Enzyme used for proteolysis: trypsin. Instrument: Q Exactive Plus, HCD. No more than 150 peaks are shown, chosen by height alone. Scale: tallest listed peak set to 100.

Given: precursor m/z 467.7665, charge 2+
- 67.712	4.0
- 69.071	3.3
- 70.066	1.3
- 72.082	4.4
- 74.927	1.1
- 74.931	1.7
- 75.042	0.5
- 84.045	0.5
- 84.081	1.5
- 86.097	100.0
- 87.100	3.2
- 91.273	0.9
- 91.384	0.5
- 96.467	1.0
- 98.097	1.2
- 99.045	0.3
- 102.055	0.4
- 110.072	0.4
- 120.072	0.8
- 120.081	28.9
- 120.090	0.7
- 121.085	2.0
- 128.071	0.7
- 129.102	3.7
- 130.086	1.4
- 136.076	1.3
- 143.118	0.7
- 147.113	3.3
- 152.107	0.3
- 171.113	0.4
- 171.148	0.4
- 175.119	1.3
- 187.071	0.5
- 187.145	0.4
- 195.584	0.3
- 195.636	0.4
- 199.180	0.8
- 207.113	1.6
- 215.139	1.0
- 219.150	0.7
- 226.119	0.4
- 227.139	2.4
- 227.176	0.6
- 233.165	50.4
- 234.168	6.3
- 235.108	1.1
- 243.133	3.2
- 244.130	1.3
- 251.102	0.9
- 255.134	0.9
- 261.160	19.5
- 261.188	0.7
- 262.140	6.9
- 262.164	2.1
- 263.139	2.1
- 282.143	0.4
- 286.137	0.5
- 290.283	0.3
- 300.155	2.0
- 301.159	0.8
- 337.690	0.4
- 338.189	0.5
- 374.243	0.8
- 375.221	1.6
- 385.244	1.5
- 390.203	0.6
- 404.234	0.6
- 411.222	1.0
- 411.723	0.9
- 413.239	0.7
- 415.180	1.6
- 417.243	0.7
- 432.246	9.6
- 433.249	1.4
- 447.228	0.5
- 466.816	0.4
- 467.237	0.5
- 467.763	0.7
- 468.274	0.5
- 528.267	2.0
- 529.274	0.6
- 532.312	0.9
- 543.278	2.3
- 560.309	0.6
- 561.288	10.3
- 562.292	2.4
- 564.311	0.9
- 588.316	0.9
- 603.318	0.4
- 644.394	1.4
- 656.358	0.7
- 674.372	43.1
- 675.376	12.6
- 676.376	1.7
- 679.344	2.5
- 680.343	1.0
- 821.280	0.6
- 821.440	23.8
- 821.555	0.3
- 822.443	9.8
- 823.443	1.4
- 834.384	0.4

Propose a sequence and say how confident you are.
1) IFLEGLDK: confident, 99%

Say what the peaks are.
147.11	y1
262.14	y2
375.22	y3
432.25	y4
561.29	y5
674.37	y6
337.69	y6 2+
821.44	y7
411.22	y7 2+
261.16	b2
374.24	b3
560.31	b5
129.10	y1-H2O
130.09	y1-NH3
244.13	y2-H2O
543.28	y5-H2O
656.36	y6-H2O
233.17	a2
532.31	a5
467.76	prec 2+
143.12	GL-CO internal
171.11	GL internal
187.07	EG internal
215.14	LE-CO internal
243.13	LE internal
282.14	LEG-H2O internal
286.14	GLD internal
300.16	LEG internal
390.20	FLE internal
413.24	LEGL internal
415.18	EGLD internal
84.05	E-H2O immonium
84.08	K-NH3 immonium
86.10	L/I immonium
102.06	E immonium
120.08	F immonium
87.10	L/I immonium M+1
121.09	F immonium M+1
234.17	a2 M+1
262.16	b2 M+1
301.16	LEG internal M+1
411.72	y7 2+ M+1
433.25	y4 M+1
562.29	y5 M+1
675.38	y6 M+1
676.38	y6 M+2
822.44	y7 M+1
823.44	y7 M+2

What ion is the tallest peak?
The signal at m/z 86.097 is annotated L/I immonium: the immonium ion of leucine or isoleucine.

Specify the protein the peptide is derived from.
ADP/ATP translocase (ant-1.1, A8XZM1, Caenorhabditis briggsae), residues 102 to 109; it is shared, with other genes numbering 2.